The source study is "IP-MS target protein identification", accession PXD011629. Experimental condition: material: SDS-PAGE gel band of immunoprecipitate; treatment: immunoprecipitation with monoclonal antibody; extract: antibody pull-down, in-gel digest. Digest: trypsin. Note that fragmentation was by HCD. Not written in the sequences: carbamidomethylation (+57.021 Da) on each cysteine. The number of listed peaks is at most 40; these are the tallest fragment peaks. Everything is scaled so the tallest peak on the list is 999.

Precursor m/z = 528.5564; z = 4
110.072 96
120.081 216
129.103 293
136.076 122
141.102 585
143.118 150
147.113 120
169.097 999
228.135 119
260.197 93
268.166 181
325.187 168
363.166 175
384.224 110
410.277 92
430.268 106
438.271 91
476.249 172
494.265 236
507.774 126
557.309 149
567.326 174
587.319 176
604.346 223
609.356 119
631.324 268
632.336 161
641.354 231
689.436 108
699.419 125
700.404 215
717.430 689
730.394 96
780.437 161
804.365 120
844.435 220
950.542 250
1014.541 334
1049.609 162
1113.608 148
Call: LKTFNLIPAVGLNVHSM(ox)LK
Estimated confidence: 0.99
PTMs: oxidation on M17; Molecular formula: C97H163N25O25S; Calculated mass: 2110.1973 Da; Mass error: -0.4 ppm; Matched intensity: 92%; Bonds covered: 11 of 18; Protein's organism: Homo sapiens; Precursor neutral mass: 2110.196 Da; Order not shown by the fragments: L1-N5, P8-A9, G11-L12, S16-M17
Identified fragments: 147.113 -> y1, 260.197 -> y2, 494.265 -> y4, 631.324 -> y5, 730.394 -> y6, 844.435 -> y7, 1014.541 -> y9, 507.774 -> y9^2, 1113.608 -> y10, 557.309 -> y10^2, 641.354 -> y12^2, 604.346 -> b5, 717.430 -> b6, 129.103 -> y1-H2O, 430.268 -> y4-CH4SO, 567.326 -> y5-CH4SO, 780.437 -> y7-CH4SO, 950.542 -> y9-CH4SO, 1049.609 -> y10-CH4SO, 609.356 -> y12-CH4SO^2, 587.319 -> b5-NH3, 699.419 -> b6-H2O, 700.404 -> b6-NH3, 689.436 -> a6, 141.102 -> PA-CO internal, 169.097 -> PA internal, 228.135 -> NL internal, 268.166 -> PAV internal, 325.187 -> PAVG internal, 363.166 -> TFN internal, 384.224 -> VGLN internal, 438.271 -> NLIP internal, 476.249 -> TFNL internal, 110.072 -> imm(H), 120.081 -> imm(F)